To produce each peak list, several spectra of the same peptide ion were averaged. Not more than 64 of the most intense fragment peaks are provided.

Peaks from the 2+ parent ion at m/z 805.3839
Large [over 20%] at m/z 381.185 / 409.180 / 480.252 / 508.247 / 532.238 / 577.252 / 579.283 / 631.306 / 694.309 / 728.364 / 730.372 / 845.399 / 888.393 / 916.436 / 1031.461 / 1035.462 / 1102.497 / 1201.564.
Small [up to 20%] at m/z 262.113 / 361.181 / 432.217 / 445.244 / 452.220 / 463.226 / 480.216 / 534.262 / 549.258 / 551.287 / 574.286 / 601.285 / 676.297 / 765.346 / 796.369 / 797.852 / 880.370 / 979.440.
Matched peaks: 445.244: y4+, 574.286: y5+, 631.306: y6+, 730.372: y7+, 845.399: y8+, 916.436: y9+, 1031.461: y10+, 1102.497: y11+, 1201.564: y12+, 601.285: y12++, 262.113: b3+, 409.180: b4+, 508.247: b5+, 579.283: b6+, 694.309: b7+, 765.346: b8+, 880.370: b9+, 979.440: b10+, 676.297: b7-H2O+, 381.185: a4+, 480.252: a5+, 551.287: a6+, 796.369: precursor-H2O++, 361.181: internal GGFV
Proposed peptide: FGGFVADADVGEQAAR
Probability correct: 99%
Modified residues: none
Elemental formula: C70H104N20O24
Calculated monoisotopic mass: 1608.7532 Da
Backbone bonds with an ion: 10 of 15
Residues the ladder does not order: F1-G3, Q13-R16

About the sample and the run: Sampled organism(s): Zea mays. Dissociation method: CID.